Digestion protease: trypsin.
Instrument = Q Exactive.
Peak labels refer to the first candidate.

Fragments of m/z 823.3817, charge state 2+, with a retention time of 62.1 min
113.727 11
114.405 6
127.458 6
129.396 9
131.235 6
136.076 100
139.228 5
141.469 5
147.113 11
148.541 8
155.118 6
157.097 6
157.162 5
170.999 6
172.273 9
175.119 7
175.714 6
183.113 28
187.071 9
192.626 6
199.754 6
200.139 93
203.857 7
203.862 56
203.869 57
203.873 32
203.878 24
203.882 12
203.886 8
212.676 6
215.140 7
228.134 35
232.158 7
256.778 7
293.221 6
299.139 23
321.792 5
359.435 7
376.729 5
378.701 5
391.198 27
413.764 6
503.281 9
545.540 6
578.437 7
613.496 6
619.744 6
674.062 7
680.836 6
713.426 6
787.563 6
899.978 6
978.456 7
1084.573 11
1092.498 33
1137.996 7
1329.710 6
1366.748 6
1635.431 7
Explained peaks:
  147.113 y1
  503.281 y4
  978.456 y8
  1092.498 y9
  228.134 b2
  391.198 b3
  200.139 a2
  136.076 Y immonium
Proposed sequence: NLYYNSDC(cam)IENIK
Conf.: firm, 99%
Modifications: carbamidomethylation on C8
Bond coverage: 6 of 12
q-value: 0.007
Precursor neutral mass: 1644.749 Da